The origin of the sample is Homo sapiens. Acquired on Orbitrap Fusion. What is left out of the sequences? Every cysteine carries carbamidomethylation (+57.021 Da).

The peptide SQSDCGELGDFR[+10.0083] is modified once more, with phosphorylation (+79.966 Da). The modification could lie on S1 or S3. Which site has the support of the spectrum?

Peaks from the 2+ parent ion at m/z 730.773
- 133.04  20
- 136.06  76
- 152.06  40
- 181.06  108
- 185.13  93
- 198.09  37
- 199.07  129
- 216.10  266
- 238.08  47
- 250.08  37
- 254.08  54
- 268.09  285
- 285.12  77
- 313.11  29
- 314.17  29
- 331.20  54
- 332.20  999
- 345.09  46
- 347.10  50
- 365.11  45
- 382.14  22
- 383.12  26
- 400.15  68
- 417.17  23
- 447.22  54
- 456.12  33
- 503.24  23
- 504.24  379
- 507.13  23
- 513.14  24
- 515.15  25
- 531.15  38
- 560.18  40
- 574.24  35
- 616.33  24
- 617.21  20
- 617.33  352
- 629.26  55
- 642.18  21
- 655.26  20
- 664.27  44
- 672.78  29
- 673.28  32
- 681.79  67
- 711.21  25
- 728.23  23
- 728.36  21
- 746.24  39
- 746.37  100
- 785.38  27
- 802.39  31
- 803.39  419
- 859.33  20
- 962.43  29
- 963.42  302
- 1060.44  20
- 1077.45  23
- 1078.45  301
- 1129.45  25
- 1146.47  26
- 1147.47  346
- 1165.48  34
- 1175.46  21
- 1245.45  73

S3 is the site: SQS[+79.9663]DCGELGDFR[+10.0083]. Putting the modification on S3 matches b(2) at 216.10 and y(10) at 1245.45; putting it on S1 does not.

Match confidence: 99%
Fragment assignments: 133.04 [imm C(cam)], 185.13 [y(1)], 198.09 [b(2)-H2O], 199.07 [b(2)-NH3], 216.10 [b(2)], 285.12 [b(3)-H3PO4], 332.20 [y(2)], 347.10 [int(CGE)], 400.15 [b(4)-H3PO4], 447.22 [y(3)], 504.24 [y(4)], 560.18 [b(5)-H3PO4], 574.24 [y(10)-H3PO4(2+)], 617.33 [y(5)], 681.79 [prec-H3PO4(2+)], 728.36 [y(6)-H2O], 746.24 [b(7)-H3PO4], 746.37 [y(6)], 785.38 [y(7)-H2O], 803.39 [y(7)], 859.33 [b(8)-H3PO4], 963.42 [y(8)], 1060.44 [y(9)-H2O], 1078.45 [y(9)], 1147.47 [y(10)-H3PO4], 1245.45 [y(10)]